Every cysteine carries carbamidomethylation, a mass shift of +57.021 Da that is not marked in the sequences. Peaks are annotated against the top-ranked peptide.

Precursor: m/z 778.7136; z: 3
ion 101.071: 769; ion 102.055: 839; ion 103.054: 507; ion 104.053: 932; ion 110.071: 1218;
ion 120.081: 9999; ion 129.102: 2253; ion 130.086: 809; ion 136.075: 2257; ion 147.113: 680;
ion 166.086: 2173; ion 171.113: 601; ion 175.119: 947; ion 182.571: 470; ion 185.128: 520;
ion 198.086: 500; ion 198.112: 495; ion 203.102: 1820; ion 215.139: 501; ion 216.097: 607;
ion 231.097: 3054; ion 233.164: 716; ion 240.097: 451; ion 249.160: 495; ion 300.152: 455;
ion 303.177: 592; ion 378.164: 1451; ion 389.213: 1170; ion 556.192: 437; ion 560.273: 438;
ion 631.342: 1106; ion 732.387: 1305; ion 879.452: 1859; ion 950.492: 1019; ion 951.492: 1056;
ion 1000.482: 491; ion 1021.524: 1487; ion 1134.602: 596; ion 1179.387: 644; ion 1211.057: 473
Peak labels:
147.113	y(1) +K
389.213	y(3) +NQ
631.342	y(4) +K(glut)
732.387	y(5) +T
879.452	y(6) +F
950.492	y(7) +A
1021.524	y(8) +A
1134.602	y(9) +L
231.097	b(2) +TE
378.164	b(3) +F
129.102	y(1)-H2O
130.086	y(1)-NH3
560.273	b(5)-H2O
203.102	a(2)
185.128	internal-LA
198.086	internal-NT-H2O
216.097	internal-NT
101.071	imm Q
102.055	imm E
104.053	imm M
120.081	imm F
951.492	y(7) isotope
Suggested sequence: TEFLSFMNTELAAFTK(glut)NQK
Certainty: 0.90
Modifications: glutarylation on K16; Neutral mass: 2333.119 Da; Order not shown by the fragments: T1-E2, L4-E10, N17-Q18

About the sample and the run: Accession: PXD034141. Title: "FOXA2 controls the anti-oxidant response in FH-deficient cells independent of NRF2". Biological source: Mus musculus. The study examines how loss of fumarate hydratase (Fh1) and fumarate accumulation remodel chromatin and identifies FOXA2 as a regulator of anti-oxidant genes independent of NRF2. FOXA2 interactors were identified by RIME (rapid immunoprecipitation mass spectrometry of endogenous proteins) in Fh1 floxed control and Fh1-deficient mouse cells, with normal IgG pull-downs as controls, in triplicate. Conditions of this sample: strain: Fh1-/- clone 1 cell line; material: cells; genotype: Fh1 knockout; time: 48 hours culture; extract: RIME immunoprecipitation, on-bead tryptic digest. Cleavage enzyme: trypsin. These are HCD spectra acquired on Q Exactive HF.